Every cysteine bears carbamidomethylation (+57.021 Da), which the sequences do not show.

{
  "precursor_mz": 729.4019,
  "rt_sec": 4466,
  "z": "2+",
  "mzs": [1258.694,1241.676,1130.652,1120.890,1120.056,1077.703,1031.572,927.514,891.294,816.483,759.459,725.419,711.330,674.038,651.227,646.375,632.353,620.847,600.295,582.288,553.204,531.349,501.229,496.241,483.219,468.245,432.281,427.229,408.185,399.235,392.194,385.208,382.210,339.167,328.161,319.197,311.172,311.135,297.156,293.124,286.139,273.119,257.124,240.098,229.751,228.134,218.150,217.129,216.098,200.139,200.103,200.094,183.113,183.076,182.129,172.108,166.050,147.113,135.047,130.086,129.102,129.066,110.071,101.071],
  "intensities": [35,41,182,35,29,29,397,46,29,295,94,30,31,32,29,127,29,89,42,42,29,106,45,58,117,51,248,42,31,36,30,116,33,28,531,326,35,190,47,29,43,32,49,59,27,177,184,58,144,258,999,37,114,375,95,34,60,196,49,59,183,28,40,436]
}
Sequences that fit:
1) AQQVSQGLDVLTAK: 99%
Molecular formula: C62H108N18O22; Monoisotopic mass: 1456.7886 Da; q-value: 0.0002; Source protein: Vinculin (Vcl, Q64727); Location: 353-366; Species: Mus musculus; Observed mass: 1456.789 Da; Stretches of unproven order: A1-Q2, S5-Q6
Peak annotations: 200.103 [b(2)], 328.161 [b(3)], 101.071 [immonium Q], 1031.572 [y(10)], 183.076 [b(2)-NH3], 319.197 [y(3)], 816.483 [y(8)], 200.139 [y(2)-H2O], 432.281 [y(4)], 147.113 [y(1)], 311.135 [b(3)-NH3], 218.150 [y(2)], 129.102 [y(1)-H2O], 228.134 [int QV], 216.098 [int SQ], 646.375 [y(6)], 385.208 [int GLDV], 531.349 [y(5)], 759.459 [y(7)], 620.847 [y(12)-H2O^2], 130.086 [y(1)-NH3], 257.124 [int QQ], 927.514 [y(9)-NH3], 286.139 [int GLD], 427.229 [b(4)], 1241.676 [y(12)-NH3], 399.235 [a(4)], 1258.694 [y(12)], 172.108 [a(2)], 273.119 [int SQG]

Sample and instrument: Source organism: Mus musculus. Experimental condition: fraction: SAX fraction pH 11. The digest was prepared with trypsin. How were the ions fragmented? By HCD.